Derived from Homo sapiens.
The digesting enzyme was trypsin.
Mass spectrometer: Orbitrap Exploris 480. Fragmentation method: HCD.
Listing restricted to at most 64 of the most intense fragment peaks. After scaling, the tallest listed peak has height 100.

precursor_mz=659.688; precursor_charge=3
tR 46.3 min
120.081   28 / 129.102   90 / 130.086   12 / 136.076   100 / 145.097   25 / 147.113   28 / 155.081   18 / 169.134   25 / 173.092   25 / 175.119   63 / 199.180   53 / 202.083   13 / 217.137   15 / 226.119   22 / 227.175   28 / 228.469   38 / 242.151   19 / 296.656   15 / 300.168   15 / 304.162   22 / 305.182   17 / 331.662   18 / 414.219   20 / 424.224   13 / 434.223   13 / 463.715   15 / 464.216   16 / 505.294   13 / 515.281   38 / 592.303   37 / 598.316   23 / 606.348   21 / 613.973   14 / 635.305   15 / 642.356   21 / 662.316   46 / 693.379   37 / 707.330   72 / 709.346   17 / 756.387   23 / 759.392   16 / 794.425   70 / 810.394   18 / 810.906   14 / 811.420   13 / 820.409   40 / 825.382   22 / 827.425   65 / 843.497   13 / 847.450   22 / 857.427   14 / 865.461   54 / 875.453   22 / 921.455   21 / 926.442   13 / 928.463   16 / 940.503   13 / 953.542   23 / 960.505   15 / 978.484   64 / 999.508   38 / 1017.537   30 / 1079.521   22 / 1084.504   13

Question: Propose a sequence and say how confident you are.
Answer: ATPGIKDSSAALATSTSLSAK (confident)

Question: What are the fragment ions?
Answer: 147.113 is y1, 305.182 is y3, 505.294 is y5, 606.348 is y6, 693.379 is y7, 794.425 is y8, 865.461 is y9, 173.092 is b2, 857.427 is b9, 928.463 is b10, 999.508 is b11, 129.102 is y1-H2O, 130.086 is y1-NH3, 847.450 is y9-H2O, 424.224 is y9-H2O++, 155.081 is b2-H2O, 145.097 is a2, 242.151 is a3, 598.316 is internal-PGIKDS

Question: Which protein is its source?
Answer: CASP8-associated protein 2 (CASP8AP2, Q9UKL3), residues 1896 to 1916.

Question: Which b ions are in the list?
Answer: b2, b9, b10 and b11.